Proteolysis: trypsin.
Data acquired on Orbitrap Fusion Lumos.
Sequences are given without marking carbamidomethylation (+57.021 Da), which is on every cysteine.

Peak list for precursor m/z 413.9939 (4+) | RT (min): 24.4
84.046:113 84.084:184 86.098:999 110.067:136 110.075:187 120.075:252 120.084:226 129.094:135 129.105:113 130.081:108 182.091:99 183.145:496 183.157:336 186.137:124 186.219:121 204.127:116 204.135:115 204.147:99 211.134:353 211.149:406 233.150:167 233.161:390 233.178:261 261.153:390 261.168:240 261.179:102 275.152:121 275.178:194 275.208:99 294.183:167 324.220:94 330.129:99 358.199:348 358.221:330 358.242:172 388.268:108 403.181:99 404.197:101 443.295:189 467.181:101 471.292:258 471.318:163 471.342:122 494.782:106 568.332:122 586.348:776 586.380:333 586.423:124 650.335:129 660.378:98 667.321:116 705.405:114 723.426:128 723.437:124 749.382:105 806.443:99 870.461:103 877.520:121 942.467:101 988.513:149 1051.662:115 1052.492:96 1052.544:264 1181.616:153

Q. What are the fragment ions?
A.
- y(2)+ +GK, 204.135
- y(3)+ +A, 275.178
- y(4)+ +L, 388.268
- y(6)+ +PT, 586.348
- y(7)+ +H, 723.426
- y(8)+ +M(+15.99), 870.461
- b(2)+ +LF, 261.153
- b(3)+ +P, 358.221
- b(4)+ +L, 471.292
- y(1)-H2O+, 129.105
- y(1)-NH3+, 130.081
- y(6)-H2O+, 568.332
- y(7)-H2O+, 705.405
- y(10)-NH3+, 1052.544
- a(2)+, 233.161
- Q-NH3 immonium, 84.046
- K-NH3 immonium, 84.084
- L/I immonium, 86.098
- H immonium, 110.075
- F immonium, 120.084

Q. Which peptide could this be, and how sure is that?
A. LFPLIQAM(+15.99)HPTLAGK
Confidence: 0.99

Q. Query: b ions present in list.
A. b2, b3 and b4.

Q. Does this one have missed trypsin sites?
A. No.